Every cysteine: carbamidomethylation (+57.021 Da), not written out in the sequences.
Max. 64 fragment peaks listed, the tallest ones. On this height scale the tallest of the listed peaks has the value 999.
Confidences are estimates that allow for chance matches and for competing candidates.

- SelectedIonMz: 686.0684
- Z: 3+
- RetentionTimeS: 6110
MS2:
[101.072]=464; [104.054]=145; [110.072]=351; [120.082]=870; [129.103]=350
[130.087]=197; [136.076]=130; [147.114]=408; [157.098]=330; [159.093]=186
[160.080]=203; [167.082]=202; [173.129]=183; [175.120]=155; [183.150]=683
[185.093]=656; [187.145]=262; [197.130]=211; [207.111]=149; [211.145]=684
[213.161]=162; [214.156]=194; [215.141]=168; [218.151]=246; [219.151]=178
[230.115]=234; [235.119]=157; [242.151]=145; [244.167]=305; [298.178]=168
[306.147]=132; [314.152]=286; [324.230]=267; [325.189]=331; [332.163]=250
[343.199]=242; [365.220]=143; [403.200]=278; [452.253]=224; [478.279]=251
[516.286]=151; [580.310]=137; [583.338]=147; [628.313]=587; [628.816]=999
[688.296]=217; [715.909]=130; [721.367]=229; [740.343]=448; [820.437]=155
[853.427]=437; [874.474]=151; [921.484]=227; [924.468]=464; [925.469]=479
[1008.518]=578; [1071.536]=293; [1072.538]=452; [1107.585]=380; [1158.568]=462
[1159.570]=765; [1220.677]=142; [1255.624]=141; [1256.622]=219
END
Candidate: ITQIVAPIIVSTVENPHPK, very strong, 99%
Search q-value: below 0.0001
Annotated peaks: 147.114 -> y1, 244.167 -> y2, 478.279 -> y4, 721.367 -> y6, 820.437 -> y7, 921.484 -> y8, 1008.518 -> y9, 1107.585 -> y10, 1220.677 -> y11, 715.909 -> y13(2+), 215.141 -> b2, 343.199 -> b3, 129.103 -> y1-18, 130.087 -> y1-17, 197.130 -> b2-18, 325.189 -> b3-18, 187.145 -> a2, 324.230 -> internal PII, 101.072 -> imm. Q, 110.072 -> imm. H
Another precursor seems to contribute: IPSFALCQSFAK (2+), giving 211.145 -> b2, 218.151 -> y2, 298.178 -> b3, 365.220 -> y3, 452.253 -> y4, 516.286 -> b5, 580.310 -> y5, 740.343 -> y6, 853.427 -> y7, 924.468 -> y8, 1071.536 -> y9, 1158.568 -> y10, 1255.624 -> y11

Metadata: Species sampled: Candida albicans. Conditions of this sample: material: isolated mitochondria; extract: FASP trypsin digest. The protease here was trypsin. Fragmentation by HCD; spectra measured on LTQ Orbitrap Elite.